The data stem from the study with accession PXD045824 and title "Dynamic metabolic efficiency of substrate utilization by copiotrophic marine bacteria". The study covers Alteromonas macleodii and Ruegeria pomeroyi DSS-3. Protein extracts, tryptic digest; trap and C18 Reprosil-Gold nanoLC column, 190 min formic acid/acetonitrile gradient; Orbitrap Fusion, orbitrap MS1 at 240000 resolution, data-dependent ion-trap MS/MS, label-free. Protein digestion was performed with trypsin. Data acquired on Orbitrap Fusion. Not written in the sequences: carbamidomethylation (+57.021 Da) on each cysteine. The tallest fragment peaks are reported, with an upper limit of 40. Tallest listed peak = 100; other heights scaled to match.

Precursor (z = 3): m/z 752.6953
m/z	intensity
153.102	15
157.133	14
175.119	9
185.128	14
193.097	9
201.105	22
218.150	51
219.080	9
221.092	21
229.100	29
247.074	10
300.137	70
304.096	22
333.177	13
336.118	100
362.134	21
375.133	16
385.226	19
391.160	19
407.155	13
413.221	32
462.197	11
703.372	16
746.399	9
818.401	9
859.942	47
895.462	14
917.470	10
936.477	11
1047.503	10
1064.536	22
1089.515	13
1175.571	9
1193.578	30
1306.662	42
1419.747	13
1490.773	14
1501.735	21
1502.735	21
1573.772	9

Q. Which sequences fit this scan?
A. YGDMAPMAIIEFVDRDVDAK, probability 0.99

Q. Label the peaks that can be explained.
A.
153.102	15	n/a
157.133	14	internal AI-CO
175.119	9	n/a
185.128	14	internal AI
193.097	9	a(2)
201.105	22	internal PM-CO
218.150	51	y(2)
219.080	9	internal DM-CO
221.092	21	b(2)
229.100	29	internal PM
247.074	10	internal DM
300.137	70	internal MAP
304.096	22	internal GDM
333.177	13	y(3)
336.118	100	b(3)
362.134	21	n/a
375.133	16	internal GDMA
385.226	19	n/a
391.160	19	n/a
407.155	13	n/a
413.221	32	internal PMAI
462.197	11	n/a
703.372	16	y(6)
746.399	9	n/a
818.401	9	y(7)
859.942	47	y(15)^2
895.462	14	y(16)^2
917.470	10	y(8)
936.477	11	n/a
1047.503	10	y(9)-NH3
1064.536	22	y(9)
1089.515	13	n/a
1175.571	9	y(10)-H2O
1193.578	30	y(10)
1306.662	42	y(11)
1419.747	13	y(12)
1490.773	14	y(13)
1501.735	21	n/a
1502.735	21	n/a
1573.772	9	n/a